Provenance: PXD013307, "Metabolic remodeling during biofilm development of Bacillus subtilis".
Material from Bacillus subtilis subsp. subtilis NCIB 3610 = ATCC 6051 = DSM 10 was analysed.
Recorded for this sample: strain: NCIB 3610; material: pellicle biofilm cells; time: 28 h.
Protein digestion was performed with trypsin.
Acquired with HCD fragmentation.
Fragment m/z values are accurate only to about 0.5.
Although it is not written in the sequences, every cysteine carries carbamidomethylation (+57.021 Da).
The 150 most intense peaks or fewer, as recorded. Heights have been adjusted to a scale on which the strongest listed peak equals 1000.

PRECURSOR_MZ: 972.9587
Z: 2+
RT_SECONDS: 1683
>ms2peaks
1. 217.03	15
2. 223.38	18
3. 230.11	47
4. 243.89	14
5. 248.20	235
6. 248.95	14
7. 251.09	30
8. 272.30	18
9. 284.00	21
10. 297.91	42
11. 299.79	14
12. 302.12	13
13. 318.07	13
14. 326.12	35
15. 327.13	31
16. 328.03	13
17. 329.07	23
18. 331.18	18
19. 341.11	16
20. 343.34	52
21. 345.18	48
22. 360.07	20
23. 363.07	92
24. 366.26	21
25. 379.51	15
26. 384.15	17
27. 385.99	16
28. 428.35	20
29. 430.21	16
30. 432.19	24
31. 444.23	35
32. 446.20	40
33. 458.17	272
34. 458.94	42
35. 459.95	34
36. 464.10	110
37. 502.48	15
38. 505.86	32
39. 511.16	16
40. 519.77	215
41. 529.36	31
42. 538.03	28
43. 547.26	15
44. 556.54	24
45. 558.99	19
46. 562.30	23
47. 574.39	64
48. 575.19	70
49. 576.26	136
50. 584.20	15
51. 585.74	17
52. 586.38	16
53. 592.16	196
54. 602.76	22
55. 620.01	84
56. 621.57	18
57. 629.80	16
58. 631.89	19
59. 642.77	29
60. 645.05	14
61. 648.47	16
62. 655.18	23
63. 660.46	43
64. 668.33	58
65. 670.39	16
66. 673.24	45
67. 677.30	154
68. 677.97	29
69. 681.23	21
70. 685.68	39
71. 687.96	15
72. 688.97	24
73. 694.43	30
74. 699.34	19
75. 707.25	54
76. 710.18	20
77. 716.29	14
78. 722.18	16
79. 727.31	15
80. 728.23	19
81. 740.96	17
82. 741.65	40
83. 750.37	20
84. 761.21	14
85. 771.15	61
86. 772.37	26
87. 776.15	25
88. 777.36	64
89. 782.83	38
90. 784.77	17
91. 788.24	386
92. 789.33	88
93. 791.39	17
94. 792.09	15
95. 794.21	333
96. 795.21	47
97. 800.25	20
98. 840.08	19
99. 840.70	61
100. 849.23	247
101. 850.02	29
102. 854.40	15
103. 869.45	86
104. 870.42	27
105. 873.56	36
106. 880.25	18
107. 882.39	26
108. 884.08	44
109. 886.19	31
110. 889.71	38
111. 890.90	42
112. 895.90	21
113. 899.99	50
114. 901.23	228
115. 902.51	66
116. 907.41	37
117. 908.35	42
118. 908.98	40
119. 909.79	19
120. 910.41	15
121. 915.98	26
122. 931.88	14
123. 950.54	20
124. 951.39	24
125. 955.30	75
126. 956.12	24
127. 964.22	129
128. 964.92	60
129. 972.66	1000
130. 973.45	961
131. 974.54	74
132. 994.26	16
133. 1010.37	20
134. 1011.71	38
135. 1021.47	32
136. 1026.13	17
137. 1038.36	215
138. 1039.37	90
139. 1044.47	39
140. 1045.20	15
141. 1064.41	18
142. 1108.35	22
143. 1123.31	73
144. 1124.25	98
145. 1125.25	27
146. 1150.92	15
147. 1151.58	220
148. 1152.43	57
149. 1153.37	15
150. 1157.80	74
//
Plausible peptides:
  RWDQSDLHISDQTDTK	99%
Chemical formula: C81H125N25O31
Theoretical neutral mass: 1943.8973 Da
Mass error: +2.8 ppm
Intensity explained: 42%
Backbone bonds with an ion: 12 of 15
Precursor neutral mass: 1943.903 Da
Stretches of unproven order: R1-D3, Q4-S5
Ions assigned: 248.20 y2; 326.12 b2-NH3; 363.07 y3; 430.21 a3; 458.17 b3; 464.10 y4; 519.77 b8 2+; 575.19 y5-NH3; 576.26 b9 2+; 592.16 y5; 655.18 b5-H2O; 673.24 b5; 677.30 b11 2+; 707.25 y6; 771.15 b6-NH3; 788.24 b6; 789.33 b6 isotope; 794.21 y7; 795.21 y7 isotope; 849.23 b14 2+; 899.99 b15 2+; 901.23 b7; 907.41 y8; 964.22 parent-H2O 2+; 1038.36 b8; 1039.37 b8 isotope; 1044.47 y9; 1151.58 b9; 1152.43 b9 isotope